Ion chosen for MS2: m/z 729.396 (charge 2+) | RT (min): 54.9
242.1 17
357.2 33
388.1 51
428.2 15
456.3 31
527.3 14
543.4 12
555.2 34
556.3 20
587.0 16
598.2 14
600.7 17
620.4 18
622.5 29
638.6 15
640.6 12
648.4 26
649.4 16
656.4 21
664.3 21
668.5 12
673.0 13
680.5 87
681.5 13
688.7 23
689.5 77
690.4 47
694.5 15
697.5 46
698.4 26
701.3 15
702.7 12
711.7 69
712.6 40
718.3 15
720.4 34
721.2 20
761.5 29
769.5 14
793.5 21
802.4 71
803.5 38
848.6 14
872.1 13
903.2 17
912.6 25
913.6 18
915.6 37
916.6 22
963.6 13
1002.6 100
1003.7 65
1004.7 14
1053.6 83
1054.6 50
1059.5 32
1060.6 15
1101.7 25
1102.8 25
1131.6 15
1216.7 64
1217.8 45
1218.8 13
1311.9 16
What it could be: {"LQDVSLINEDAIK": "almost certain, 99%"}
PTMs: none
Calculated monoisotopic mass: 1456.7773 Da
Neutral mass: 1456.777 Da
Order not fixed by the main ion series: N8-K13
What each peak is: 1002.6 is y_9 | 689.5 is y_6 | 802.4 is y_7 | 1003.7 is y_9 iso1 | 1216.7 is y_11 | 1217.8 is y_11 iso1 | 803.5 is y_7 iso1 | 915.6 is y_8 | 720.4 is precursor-H2O++ | 357.2 is b_3 | 456.3 is b_4 | 1101.7 is y_10 | 916.6 is y_8 iso1 | 656.4 is b_6 | 242.1 is b_2 | 428.2 is a_4 or y_4-H2O | 769.5 is b_7 | 673.0 is y_12++ | 543.4 is b_5

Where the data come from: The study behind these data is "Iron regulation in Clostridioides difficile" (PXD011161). Source organism: Clostridioides difficile 050-P50-2011. Sample details: material: cells (cytoplasmic proteome); genotype: wild type; treatment: high iron; dose: 15 µM iron; time: exponential growth phase; medium: Clostridium difficile minimal medium (CDMM). Proteins were cut into peptides with trypsin. Mass spectrometer LTQ Orbitrap Elite, fragmentation CID. Low-resolution MS/MS; allow 0.5 m/z on fragment masses.